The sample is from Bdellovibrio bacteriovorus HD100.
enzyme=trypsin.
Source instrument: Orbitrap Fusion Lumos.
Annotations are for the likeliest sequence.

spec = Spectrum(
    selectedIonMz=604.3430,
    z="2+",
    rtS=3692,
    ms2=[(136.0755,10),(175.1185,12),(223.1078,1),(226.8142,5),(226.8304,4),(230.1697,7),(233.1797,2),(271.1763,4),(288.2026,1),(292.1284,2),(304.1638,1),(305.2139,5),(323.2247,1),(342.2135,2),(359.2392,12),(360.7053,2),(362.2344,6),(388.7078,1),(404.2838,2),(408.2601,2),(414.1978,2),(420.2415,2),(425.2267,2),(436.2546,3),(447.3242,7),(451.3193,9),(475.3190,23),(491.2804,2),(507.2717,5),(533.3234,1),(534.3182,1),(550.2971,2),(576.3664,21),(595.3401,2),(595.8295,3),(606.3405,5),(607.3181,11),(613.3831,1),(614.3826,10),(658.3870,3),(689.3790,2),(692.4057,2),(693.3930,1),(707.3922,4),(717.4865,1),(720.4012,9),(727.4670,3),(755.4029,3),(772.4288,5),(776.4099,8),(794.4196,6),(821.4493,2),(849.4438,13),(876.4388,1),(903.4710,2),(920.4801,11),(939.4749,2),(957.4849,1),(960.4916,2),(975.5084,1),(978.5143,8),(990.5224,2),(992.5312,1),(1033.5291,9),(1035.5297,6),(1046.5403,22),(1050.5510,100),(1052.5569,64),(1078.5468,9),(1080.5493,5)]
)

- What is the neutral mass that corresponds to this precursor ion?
  Using (m/z − 1.00728) × 2, the mass is 1206.671 Da.

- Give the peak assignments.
  y1 = 175.1185; y2-NH3 = 271.1763; y2 = 288.2026; tag ion = 305.2139; y3-NH3 = 342.2135; y3 = 359.2392; a1 = 408.2601; b1 = 436.2546; b2 = 550.2971; precursor-H2O²⁺ = 595.3401; precursor-NH3²⁺ = 595.8295; b3 = 607.3181; y6 = 658.3870; a4 = 692.4057; b4 = 720.4012; y7-NH3 = 755.4029; y7 = 772.4288; a5 = 821.4493; b5 = 849.4438; b6 = 920.4801

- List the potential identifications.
  (+304.21)-MNGLEALR
Confidence: very high
Runners-up: n/a

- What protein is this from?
  Probable transcriptional regulatory protein zraR (Bd3360, Q6MI19), residues 57 to 64.

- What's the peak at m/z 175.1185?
  Peak m/z 175.1185 -> y1: the last residue (R), charge 1+.

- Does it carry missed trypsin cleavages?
  It has none.

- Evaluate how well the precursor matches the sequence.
  Taking 604.3430 as the calculated m/z, the error equals -0.1 ppm.